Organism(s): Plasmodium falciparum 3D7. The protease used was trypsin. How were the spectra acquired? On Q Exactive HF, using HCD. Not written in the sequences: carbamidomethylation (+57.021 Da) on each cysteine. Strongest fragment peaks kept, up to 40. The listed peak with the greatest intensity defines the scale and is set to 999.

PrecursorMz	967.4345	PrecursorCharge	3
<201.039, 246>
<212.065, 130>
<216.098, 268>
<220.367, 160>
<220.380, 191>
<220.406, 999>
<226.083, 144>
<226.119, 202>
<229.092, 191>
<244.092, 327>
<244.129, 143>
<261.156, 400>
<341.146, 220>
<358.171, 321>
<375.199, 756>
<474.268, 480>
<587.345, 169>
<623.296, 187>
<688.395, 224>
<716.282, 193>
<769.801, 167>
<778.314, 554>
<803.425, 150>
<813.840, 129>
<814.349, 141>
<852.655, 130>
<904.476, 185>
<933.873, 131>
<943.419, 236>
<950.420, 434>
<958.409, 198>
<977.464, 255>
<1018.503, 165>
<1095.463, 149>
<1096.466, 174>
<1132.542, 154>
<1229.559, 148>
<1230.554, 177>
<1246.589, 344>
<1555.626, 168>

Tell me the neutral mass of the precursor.
Using (m/z − 1.00728) × 3, the mass is 2899.282 Da.

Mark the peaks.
{"y2": 261.156, "y3": 375.199, "y4": 474.268, "y5": 587.345, "y6": 688.395, "y7": 803.425, "y8": 904.476, "y9": 1018.503, "y10": 1132.542, "y11": 1246.589, "b2": 244.092, "b6": 716.282, "b8": 958.409, "b9": 1095.463, "b14": 1555.626, "b14++": 778.314, "y2-NH3": 244.129, "y3-NH3": 358.171, "y11-NH3": 1229.559, "b2-H2O": 226.083, "b14-NH3++": 769.801, "a2": 216.098, "internal-NN": 229.092, "b9 M+1": 1096.466, "y11-NH3 M+1": 1230.554}

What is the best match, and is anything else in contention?
NEDNKDLEHGSSNDVNNNTDTLVNNK (99%)

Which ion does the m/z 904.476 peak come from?
Ion y8 is the peak at m/z 904.476: the last 8 residues (TDTLVNNK), charge 1+.

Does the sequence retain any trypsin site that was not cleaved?
Missed after K5; count 1.